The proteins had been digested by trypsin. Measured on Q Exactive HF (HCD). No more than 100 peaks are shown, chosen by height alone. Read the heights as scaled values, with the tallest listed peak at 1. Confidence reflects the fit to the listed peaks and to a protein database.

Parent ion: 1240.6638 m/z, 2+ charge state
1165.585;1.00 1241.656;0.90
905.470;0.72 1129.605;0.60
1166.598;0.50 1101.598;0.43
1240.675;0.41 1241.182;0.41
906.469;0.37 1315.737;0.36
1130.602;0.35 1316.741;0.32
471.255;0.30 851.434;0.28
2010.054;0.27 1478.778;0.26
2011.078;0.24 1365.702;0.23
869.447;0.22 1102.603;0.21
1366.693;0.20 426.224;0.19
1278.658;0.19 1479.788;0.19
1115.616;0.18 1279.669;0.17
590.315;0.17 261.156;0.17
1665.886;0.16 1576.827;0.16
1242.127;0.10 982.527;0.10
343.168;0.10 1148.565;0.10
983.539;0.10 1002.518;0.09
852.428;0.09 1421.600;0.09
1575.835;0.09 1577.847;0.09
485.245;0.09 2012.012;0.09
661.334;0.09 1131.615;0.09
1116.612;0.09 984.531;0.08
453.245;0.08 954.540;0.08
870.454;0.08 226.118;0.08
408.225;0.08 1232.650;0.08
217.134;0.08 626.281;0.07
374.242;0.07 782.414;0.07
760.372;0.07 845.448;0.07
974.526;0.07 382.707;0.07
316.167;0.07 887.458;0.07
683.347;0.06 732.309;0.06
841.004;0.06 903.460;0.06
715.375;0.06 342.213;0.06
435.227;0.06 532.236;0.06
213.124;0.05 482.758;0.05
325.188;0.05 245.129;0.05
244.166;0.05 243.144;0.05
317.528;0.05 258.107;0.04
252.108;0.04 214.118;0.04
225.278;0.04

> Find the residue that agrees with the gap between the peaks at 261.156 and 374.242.
The gap comes to 113.086. The residue that fits is leucine or isoleucine (L/I), residue mass 113.084.

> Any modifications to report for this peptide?
Negative.

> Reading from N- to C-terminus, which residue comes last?
Lysine, symbol K.

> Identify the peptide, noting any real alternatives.
1. KNVEPFTSVLSLPYPFASEINK: high, 99%

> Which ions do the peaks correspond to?
261.156 -> y2; 374.242 -> y3; 590.315 -> y5; 905.470 -> y8; 1165.585 -> y10; 1278.658 -> y11; 1365.702 -> y12; 683.347 -> y12++; 1478.778 -> y13; 2010.054 -> y18; 243.144 -> b2; 342.213 -> b3; 471.255 -> b4; 715.375 -> b6; 903.460 -> b8; 1002.518 -> b9; 1115.616 -> b10; 1315.737 -> b12; 1575.835 -> b14; 887.458 -> y8-H2O; 1148.565 -> y10-NH3; 226.118 -> b2-NH3; 325.188 -> b3-NH3; 453.245 -> b4-H2O; 1101.598 -> b20-H2O++; 974.526 -> a9; 214.118 -> int(NV); 217.134 -> int(PF-CO); 245.129 -> int(PF); 316.167 -> int(PFA); 532.236 -> int(PFASE); 906.469 -> y8 M+1; 1116.612 -> b10 M+1; 1166.598 -> y10 M+1; 1279.669 -> y11 M+1; 1316.741 -> b12 M+1; 1479.788 -> y13 M+1; 1576.827 -> b14 M+1

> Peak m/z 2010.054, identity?
Ion: y18. m/z: 2010.054. Corresponds to the last 18 residues (PFTSVLSLPYPFASEINK), charge 1+.

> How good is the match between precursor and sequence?
The theoretical m/z is 1240.6572, which gives an error of +5.3 ppm.

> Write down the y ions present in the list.
y2, y3, y5, y8, y10, y11, y12, y13 and y18.

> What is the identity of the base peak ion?
The m/z 1165.585 peak is y10, meaning the last 10 residues (PYPFASEINK), charge 1+.